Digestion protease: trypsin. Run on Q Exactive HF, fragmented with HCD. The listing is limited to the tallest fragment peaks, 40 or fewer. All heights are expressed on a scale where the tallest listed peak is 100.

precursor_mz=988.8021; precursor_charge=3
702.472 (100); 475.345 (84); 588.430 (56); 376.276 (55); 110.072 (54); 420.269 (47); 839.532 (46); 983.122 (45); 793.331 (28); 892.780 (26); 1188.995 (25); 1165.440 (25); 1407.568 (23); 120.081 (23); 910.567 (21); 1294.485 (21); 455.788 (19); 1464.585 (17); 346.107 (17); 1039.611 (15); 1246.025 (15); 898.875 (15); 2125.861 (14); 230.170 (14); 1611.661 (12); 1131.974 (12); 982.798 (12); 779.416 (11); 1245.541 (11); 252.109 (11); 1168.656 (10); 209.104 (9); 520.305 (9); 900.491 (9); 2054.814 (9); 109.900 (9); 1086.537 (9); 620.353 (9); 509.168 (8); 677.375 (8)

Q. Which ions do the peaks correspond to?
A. y1+ at 376.28 | y2+ at 475.35 | y3+ at 588.43 | y4+ at 702.47 | y5+ at 839.53 | y5++ at 420.27 | y6+ at 910.57 | y6++ at 455.79 | y7+ at 1039.61 | y7++ at 520.31 | y8+ at 1168.66 | y9++ at 620.35 | y10++ at 677.38 | y12++ at 779.42 | y17++ at 1086.54 | y21+++ at 892.78 | b3+ at 346.11 | b4+ at 509.17 | b6+ at 793.33 | b9+ at 1165.44 | b10+ at 1294.49 | b11+ at 1407.57 | b12+ at 1464.59 | b13+ at 1611.66 | b15++ at 898.88 | b17+ at 2054.81 | b18+ at 2125.86 | b19++ at 1131.97 | b20++ at 1189.00 | prec-H2O+++ at 982.80 | prec-NH3+++ at 983.12 | internal AH at 209.10 | internal HN at 252.11 | Imm-H at 110.07 | Imm-F at 120.08 | tag ion at 230.17

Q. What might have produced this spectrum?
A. (+42.01)-MDGYQRPC(+57.02)DEIGFNAEEAHNIVK(+229.16)
Conf.: 0.99
Other possibilities: n/a